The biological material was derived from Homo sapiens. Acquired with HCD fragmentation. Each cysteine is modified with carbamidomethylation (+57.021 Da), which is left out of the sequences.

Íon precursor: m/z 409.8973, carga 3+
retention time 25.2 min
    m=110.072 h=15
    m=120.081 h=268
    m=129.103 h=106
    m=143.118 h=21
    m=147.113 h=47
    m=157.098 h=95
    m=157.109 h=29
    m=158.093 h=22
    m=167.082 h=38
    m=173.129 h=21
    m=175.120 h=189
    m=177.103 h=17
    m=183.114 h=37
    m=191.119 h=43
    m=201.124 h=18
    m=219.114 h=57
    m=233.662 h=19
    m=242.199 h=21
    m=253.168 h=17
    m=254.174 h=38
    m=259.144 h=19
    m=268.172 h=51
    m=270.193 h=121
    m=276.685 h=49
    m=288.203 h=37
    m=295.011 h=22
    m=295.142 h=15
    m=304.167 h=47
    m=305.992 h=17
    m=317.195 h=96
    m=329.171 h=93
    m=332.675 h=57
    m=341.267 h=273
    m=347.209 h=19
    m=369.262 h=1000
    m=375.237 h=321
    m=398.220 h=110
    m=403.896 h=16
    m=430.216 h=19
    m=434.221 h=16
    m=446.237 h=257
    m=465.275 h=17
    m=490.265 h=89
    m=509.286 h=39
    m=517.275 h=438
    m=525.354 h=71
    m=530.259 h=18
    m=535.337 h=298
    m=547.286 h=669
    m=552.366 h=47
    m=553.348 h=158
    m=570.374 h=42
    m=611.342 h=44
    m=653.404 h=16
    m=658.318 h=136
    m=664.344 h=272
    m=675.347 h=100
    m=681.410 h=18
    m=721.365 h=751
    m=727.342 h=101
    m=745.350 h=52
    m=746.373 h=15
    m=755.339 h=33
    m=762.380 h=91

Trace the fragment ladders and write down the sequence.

The neutral mass of the precursor (m/z 409.8973, 3+) is 1226.670 Da.

y ions read from the C-terminal end; the starting point is water plus a proton (19.018):
y1 175.120: +156.102 = R
y2 288.203: +113.083 = L/I
y3 375.237: +87.034 = S
y4 490.265: +115.028 = D
y5 547.286: +57.021 = G
y6 675.347: +128.061 = Q
y7 762.380: +87.033 = S
Last y ion to MH+: 465.30 = an unassigned stretch

b series (read from the N-terminus; start 1.007, a proton):
b2 270.193: +269.186 = possibly L/I + R
b3 369.262: +99.069 = V
b5 553.348: +184.086 = possibly P + S
b6 681.410: +128.062 = Q

Between the cleavages of b 369.262 and y 762.380, by the precursor mass: 97.04 = P

The steps fix <gap 269.186>VPSQGDSLR, where a mass stands for residues that they leave open. Leu and Ile weigh the same, so both are written L.

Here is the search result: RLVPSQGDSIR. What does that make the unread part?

269.186 Da is RL, whose residues add up to 269.185.
Total: 1226.673 Da calculated, 1226.670 Da from the precursor.

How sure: near certain, 99%
Assignments: 369.262 (b(3)); 547.286 (y(5)); 375.237 (y(3)); 535.337 (b(5)-H2O); 341.267 (a(3)); 175.120 (y(1)); 553.348 (b(5)); 658.318 (y(6)-NH3); 270.193 (b(2)); 675.347 (y(6)); 329.171 (y(6)-H2O²⁺); 762.380 (y(7)); 490.265 (y(4)); 525.354 (a(5)); 745.350 (y(7)-NH3); 268.172 (b(5)-H2O²⁺); 183.114 (internal SI-H2O); 288.203 (y(2)); 157.109 (y(1)-H2O); 158.093 (y(1)-NH3); 242.199 (a(2)); 173.129 (internal SI-CO); 430.216 (y(8)²⁺); 233.662 (b(4)²⁺); 681.410 (b(6)); 201.124 (internal SI); 530.259 (y(5)-NH3); 253.168 (b(2)-NH3); 403.896 (precursor-H2O³⁺)